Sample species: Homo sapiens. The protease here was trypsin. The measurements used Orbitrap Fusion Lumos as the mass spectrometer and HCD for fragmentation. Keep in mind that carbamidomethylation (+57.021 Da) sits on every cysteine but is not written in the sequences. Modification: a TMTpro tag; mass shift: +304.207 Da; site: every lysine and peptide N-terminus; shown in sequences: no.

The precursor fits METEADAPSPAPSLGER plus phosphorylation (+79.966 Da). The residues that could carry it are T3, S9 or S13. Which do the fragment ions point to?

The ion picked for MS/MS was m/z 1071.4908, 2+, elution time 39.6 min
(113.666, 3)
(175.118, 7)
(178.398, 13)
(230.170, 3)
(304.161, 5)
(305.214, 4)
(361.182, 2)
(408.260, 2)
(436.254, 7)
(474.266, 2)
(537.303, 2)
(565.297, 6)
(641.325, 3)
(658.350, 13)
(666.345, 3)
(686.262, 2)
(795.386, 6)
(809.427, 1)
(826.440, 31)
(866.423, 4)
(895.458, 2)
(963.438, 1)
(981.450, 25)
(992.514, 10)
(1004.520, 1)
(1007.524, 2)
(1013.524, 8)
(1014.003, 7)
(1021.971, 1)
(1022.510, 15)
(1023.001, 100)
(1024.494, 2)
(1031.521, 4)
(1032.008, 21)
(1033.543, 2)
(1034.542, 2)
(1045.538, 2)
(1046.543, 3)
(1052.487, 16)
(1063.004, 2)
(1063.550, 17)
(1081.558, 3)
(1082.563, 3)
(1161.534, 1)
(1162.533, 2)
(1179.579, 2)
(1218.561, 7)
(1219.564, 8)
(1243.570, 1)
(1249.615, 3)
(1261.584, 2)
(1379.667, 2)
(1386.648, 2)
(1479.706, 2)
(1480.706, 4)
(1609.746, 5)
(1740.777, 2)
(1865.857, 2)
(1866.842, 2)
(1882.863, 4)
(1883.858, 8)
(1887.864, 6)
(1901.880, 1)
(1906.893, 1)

Fits S9, not S13: y6 at 658.350 and y8 at 826.440. b4 at 795.386, b6 at 981.450 and b7 at 1052.487: consistent with S9, not with T3. The modification is located at S9, i.e. METEADAPS[Phospho]PAPSLGER.

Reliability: 99%
Assignments: 175.118 -> y1 | 304.161 -> y2 | 361.182 -> y3 | 474.266 -> y4 | 658.350 -> y6 | 826.440 -> y8 | 1161.534 -> y11 | 436.254 -> b1 | 565.297 -> b2 | 666.345 -> b3 | 795.386 -> b4 | 866.423 -> b5 | 981.450 -> b6 | 1052.487 -> b7 | 641.325 -> y6-NH3 | 895.458 -> y9-H3PO4 | 992.514 -> y10-H3PO4 | 1063.550 -> y11-H3PO4 | 1249.615 -> y13-H3PO4 | 1479.706 -> y15-H3PO4 | 963.438 -> b6-H2O | 1218.561 -> b9-H3PO4 | 1386.648 -> b11-H3PO4 | 408.260 -> a1 | 537.303 -> a2 | 1024.494 -> a7 | 1022.510 -> prec-H3PO4 2+ | 305.214 -> tag ion | 1219.564 -> b9-H3PO4 13C